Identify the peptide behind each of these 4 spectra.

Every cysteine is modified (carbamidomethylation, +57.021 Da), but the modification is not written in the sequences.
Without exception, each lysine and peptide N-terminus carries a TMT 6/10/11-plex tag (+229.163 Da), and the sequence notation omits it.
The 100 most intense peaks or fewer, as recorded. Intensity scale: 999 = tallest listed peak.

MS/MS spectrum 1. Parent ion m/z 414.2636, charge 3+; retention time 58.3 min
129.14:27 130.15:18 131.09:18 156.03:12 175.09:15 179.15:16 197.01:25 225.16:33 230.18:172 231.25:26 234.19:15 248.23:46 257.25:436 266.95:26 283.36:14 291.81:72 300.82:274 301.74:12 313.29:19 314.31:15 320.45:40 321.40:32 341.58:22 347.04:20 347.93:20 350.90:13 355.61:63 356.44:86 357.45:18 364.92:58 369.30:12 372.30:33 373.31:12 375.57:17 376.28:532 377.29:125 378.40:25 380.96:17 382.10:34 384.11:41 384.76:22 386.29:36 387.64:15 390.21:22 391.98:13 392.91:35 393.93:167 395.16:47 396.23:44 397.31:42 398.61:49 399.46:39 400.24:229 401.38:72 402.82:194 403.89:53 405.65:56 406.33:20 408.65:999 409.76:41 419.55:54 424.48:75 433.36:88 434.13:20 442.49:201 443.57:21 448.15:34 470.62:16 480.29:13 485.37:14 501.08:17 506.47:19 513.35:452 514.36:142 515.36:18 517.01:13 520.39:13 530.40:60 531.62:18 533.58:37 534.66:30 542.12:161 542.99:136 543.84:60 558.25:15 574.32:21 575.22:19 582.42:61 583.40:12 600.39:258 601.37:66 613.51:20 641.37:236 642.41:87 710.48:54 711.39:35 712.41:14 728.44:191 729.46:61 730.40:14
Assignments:
408.65 p-H2O 3+
376.28 y1
513.35 y2 or b3
257.25 y2 2+ or b3 2+
300.82 y3 2+
600.39 y3
641.37 b4
400.24 b2
728.44 y4 or b5
377.29 y1 M+1
433.36 b6 2+
642.41 b4 M+1
401.38 b2 M+1
601.37 y3 M+1
372.30 a2
ID: AVLQSHK
Reliability: 99%
Next best: none found

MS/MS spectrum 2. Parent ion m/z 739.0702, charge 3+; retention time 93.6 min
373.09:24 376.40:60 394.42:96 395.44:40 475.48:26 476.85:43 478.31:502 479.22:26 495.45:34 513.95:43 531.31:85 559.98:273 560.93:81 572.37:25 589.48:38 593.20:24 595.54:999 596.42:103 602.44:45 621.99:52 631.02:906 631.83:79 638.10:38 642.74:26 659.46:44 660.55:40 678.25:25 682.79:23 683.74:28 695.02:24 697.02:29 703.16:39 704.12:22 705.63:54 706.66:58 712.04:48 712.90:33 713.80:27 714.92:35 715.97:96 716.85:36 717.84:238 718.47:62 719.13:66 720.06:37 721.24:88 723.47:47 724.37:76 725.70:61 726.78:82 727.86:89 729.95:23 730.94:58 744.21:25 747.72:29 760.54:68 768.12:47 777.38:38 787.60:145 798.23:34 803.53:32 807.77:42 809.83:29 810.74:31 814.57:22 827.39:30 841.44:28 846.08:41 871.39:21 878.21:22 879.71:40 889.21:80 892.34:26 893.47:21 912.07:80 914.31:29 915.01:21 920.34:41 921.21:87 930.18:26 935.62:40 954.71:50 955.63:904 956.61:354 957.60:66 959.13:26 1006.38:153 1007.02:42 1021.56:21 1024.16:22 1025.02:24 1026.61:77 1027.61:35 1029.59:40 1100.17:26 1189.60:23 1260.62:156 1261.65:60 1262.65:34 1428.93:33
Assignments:
595.54 b10 2+
631.02 b11 2+
955.63 y7
478.31 y7 2+
956.61 y7 M+1
559.98 b9 2+
1260.62 b11
787.60 y5
394.42 y5 2+
531.31 b8 2+
1026.61 y8
376.40 y1
1261.65 b11 M+1
1027.61 y8 M+1
495.45 b3
827.39 b6
475.48 y2
695.02 y12 2+
1189.60 b10
ID: APPTACYAGAAPAPSQVK
Reliability: 99%
Next best: none found

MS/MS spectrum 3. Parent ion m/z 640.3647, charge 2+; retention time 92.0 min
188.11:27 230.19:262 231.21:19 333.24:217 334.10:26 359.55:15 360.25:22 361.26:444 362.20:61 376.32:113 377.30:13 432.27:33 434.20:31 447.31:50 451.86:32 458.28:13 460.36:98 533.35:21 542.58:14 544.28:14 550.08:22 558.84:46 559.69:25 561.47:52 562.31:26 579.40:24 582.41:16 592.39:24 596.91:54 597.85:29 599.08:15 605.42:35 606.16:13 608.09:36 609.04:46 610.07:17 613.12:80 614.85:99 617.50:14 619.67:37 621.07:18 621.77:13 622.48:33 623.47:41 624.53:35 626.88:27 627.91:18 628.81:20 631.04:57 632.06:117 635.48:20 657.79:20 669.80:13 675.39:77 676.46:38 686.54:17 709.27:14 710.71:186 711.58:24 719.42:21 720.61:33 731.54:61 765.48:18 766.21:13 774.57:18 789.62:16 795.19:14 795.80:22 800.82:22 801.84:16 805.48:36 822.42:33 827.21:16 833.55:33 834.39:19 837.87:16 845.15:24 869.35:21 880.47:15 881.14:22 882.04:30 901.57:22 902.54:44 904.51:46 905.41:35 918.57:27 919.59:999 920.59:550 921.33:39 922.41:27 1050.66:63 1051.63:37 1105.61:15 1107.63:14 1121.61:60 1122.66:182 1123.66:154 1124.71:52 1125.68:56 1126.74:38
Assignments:
919.59 y6
920.59 y6 M+1
361.26 b1
333.24 a1
376.32 y1
460.36 y6 2+
675.39 y4
362.20 b1 M+1
561.47 y3
447.31 y2
904.51 b6
902.54 y6-NH3
676.46 y4 M+1
605.42 b3
833.55 b5
822.42 y5
562.31 y3 M+1
901.57 y6-H2O
719.42 b4
834.39 b5 M+1
377.30 y1 M+1
ID: MPFNNAK
Reliability: 99%
Next best: none found

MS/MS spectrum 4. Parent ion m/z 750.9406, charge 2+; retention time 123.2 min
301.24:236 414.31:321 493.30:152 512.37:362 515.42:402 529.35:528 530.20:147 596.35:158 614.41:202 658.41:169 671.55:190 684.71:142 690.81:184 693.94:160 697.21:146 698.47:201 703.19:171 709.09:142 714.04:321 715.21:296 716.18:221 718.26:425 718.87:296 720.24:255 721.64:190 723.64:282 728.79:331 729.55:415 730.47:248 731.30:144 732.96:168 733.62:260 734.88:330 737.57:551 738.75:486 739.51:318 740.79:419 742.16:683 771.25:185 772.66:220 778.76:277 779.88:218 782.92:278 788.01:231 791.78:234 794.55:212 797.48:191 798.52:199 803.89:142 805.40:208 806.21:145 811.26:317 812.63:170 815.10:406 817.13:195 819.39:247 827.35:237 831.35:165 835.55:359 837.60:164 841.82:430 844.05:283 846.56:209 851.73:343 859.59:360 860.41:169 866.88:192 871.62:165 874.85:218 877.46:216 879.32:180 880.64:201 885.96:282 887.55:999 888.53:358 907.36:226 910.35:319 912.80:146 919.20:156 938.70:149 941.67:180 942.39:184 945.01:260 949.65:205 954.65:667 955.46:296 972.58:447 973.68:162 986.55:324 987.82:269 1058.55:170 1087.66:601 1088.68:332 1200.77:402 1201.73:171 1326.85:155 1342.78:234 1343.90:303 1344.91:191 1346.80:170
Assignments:
887.55 y8
742.16 p-H2O 2+
954.65 b8-H2O
1087.66 y10
529.35 y4
972.58 b8
729.55 y6
515.42 b3
1200.77 y11
859.59 b7
888.53 y8 M+1
1088.68 y10 M+1
986.55 y9
414.31 b2 or y3-H2O
955.46 b8-H2O M+1
730.47 y6 M+1
301.24 b1
772.66 b6
614.41 b4
671.55 b5
1201.73 y11 M+1
860.41 b7 M+1
973.68 b8 M+1
1326.85 b11
530.20 y4 M+1
ID: ALTVGTSIPAWR
Reliability: 99%
Next best: none found

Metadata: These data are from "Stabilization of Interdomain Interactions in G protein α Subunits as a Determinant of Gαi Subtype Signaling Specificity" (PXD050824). This one is from Homo sapiens. Proximity-labeling proteomics compared the interaction partners of the closely related G protein subunits Gαi1 and Gαi2 to explain why Gαi1 engages targets such as PDZ-RhoGEF more strongly. Labeled proteins were digested on bead, multiplexed with TMT 11-plex and fractionated, so each run mixes all conditions. On-bead tryptic digestion of proximity-labeled proteins, TMT 11-plex labeling, high-pH reversed-phase fractionation into eight fractions; nanoLC C18 50 cm, Orbitrap Fusion with multinotch SPS-MS3 quantitation. Digested with trypsin. For these measurements the instrument was Orbitrap Fusion and fragmentation was done by CID. The fragment scans are low resolution (about ±0.5 m/z).